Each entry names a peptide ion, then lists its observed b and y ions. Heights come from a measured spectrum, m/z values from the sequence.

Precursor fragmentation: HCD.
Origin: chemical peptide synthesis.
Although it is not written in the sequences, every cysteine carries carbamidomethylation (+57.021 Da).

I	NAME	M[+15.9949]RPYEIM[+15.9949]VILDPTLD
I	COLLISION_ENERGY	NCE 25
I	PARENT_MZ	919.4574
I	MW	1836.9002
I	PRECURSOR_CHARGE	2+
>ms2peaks
- 445.2293 (100) [y4]
- 1393.6854 (56) [b11]
- 1278.6584 (33) [b10]
- 560.2562 (29) [y5]
- 1165.5745 (25) [b9]
- 526.7488 (22) [b8^2]
- 583.2908 (22) [b9^2]
- 697.3464 (20) [b11^2]
- 1052.4904 (19) [b8]
- 477.2146 (10) [b7^2]
- 247.1288 (10) [y2]
- 796.3965 (9) [b13^2]
- 673.3403 (8) [y6]
- 639.8329 (8) [b10^2]
- 953.4219 (8) [b7]
- 786.4244 (7) [y7]
- 806.3865 (7) [b6]
- 852.9386 (5) [b14^2]
- 304.1438 (4) [b2]
- 693.3025 (4) [b5]
- 348.1765 (4) [y3]
- 745.8727 (2) [b12^2]

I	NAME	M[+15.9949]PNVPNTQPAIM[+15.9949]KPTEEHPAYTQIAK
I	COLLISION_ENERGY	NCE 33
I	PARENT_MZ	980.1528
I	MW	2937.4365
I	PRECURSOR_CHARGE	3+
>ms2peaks
- 245.0954 (100) [b2]
- 891.4935 (85) [y8]
- 458.2068 (77) [b4]
- 1484.7380 (63) [y13]
- 359.1384 (59) [b3]
- 1241.1257 (49) [y22^2]
- 1021.0248 (31) [y18^2]
- 723.4036 (19) [y6]
- 880.4378 (18) [y15^2]
- 1028.5524 (17) [y9]
- 147.1128 (16) [y1]
- 742.8726 (16) [y13^2]
- 560.3402 (16) [y5]
- 898.4088 (15) [b8]
- 218.1499 (15) [y2]
- 331.2340 (13) [y3]
- 1157.5950 (13) [y10]
- 1612.8330 (12) [y14]
- 459.2926 (9) [y4]
- 1286.6376 (9) [y11]

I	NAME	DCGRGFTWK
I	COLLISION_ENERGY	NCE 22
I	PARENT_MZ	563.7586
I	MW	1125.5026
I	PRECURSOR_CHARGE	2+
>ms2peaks
- 506.2451 (100) [y8^2]
- 980.4043 (19) [b8]
- 147.1128 (12) [y1]
- 794.3250 (9) [b7]
- 333.1921 (6) [y2]
- 693.2773 (2) [b6]
- 434.2398 (1) [y3]
- 490.7058 (1) [b8^2]

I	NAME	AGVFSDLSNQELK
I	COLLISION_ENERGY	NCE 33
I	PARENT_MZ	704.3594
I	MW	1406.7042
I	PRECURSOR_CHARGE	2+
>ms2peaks
- 1033.5160 (100) [y9]
- 228.1343 (70) [b3]
- 718.3730 (61) [y6]
- 1180.5845 (57) [y10]
- 946.4840 (53) [y8]
- 831.4570 (37) [y7]
- 631.3409 (21) [y5]
- 147.1128 (16) [y1]
- 260.1969 (14) [y2]
- 517.2980 (9) [y4]
- 389.2395 (9) [y3]
- 375.2027 (5) [b4]
- 129.0659 (5) [b2]
- 590.7958 (4) [y10^2]
- 577.2617 (3) [b6]
- 462.2347 (3) [b5]
- 690.3457 (2) [b7]
- 416.2322 (2) [y7^2]
- 1336.6743 (1) [y12]
- 1279.6528 (1) [y11]
- 640.3301 (1) [y11^2]
- 777.3777 (1) [b8]

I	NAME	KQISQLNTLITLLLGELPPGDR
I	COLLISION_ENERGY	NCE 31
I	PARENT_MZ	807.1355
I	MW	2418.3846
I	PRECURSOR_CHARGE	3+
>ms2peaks
- 541.2729 (100) [y5]
- 840.4210 (56) [y8]
- 953.5051 (22) [y9]
- 620.8666 (18) [b11^2]
- 654.3569 (14) [y6]
- 783.3995 (13) [y7]
- 677.4086 (12) [b12^2]
- 175.1190 (11) [y1]
- 733.9507 (10) [b13^2]
- 1066.5891 (8) [y10]
- 1026.5942 (7) [b9]
- 570.3428 (7) [b10^2]
- 913.5101 (6) [b8]
- 513.8007 (6) [b9^2]
- 1353.8101 (6) [b12]
- 457.2587 (5) [b8^2]
- 444.2201 (5) [y4]
- 1139.6783 (5) [b10]
- 819.0034 (5) [b15^2]
- 585.3355 (4) [b5]
- 883.5247 (4) [b16^2]
- 1240.7260 (4) [b11]
- 698.4196 (4) [b6]
- 370.2449 (4) [b3]
- 1466.8940 (4) [b13]
- 1280.7208 (3) [y12]
- 271.1401 (2) [y5^2]

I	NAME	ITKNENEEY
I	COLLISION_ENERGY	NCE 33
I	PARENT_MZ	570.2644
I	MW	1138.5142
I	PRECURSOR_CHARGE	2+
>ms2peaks
- 182.0812 (100) [y1]
- 1026.4375 (33) [y8]
- 925.3898 (33) [y7]
- 829.4050 (25) [b7]
- 215.1390 (24) [b2]
- 958.4476 (16) [b8]
- 700.3624 (10) [b6]
- 586.3195 (10) [b5]
- 457.2769 (8) [b4]
- 415.2061 (6) [b7^2]
- 311.1237 (4) [y2]
- 479.7274 (3) [b8^2]
- 343.2340 (3) [b3]
- 350.6848 (2) [b6^2]

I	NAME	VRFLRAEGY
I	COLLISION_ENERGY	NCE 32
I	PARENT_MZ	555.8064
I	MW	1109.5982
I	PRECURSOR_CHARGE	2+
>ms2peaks
- 855.4359 (100) [y7]
- 436.7587 (48) [b7^2]
- 239.1026 (40) [y2]
- 182.0812 (40) [y1]
- 336.7188 (22) [b5^2]
- 256.1768 (17) [b2]
- 708.3675 (16) [y6]
- 506.2722 (12) [y8^2]
- 465.2694 (11) [b8^2]
- 595.2834 (10) [y5]
- 516.3293 (9) [b4]
- 372.2374 (4) [b6^2]
- 403.2452 (3) [b3]
- 672.4304 (2) [b5]